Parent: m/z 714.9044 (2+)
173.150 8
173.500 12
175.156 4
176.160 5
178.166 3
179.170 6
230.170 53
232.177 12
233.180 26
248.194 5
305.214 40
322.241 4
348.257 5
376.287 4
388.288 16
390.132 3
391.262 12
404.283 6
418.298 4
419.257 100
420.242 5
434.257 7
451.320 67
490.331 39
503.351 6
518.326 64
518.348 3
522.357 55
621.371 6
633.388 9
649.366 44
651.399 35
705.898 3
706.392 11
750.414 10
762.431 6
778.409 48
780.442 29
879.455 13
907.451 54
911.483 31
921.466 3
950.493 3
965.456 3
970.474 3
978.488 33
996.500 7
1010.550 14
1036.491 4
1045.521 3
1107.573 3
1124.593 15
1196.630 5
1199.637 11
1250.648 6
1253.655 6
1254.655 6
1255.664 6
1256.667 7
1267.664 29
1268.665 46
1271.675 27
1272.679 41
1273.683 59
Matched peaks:
451.320: y1 +K[TMTpro]
522.357: y2 +A
651.399: y3 +E
780.442: y4 +E
911.483: y5 +M
1010.550: y6 +V
419.257: b1 +[TMTpro]-N
518.326: b2 +V
649.366: b3 +M
778.409: b4 +E
907.451: b5 +E
978.488: b6 +A
633.388: y3-H2O
762.431: y4-H2O
391.262: a1
490.331: a2
621.371: a3
750.414: a4
879.455: a5
950.493: a6
705.898: parent-H2O++
706.392: parent-NH3++
390.132: MEE internal
305.214: whole tag
Best candidate: [TMTpro]-NVMEEAK[TMTpro]
Estimated confidence: confident, 99%
Could also be: none
Molecular formula: C49[13C]14H107N11[15N]4O19S; Theoretical neutral mass: 1427.7939 Da; Share of listed intensity explained: 60%; Bond coverage: 6 of 6; Order taken from the database: none

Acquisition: The sample comes from Rattus norvegicus. Sample conditions: material: whole brain. The enzyme used for digestion was trypsin. Mass spectrometer Orbitrap Fusion, fragmentation HCD.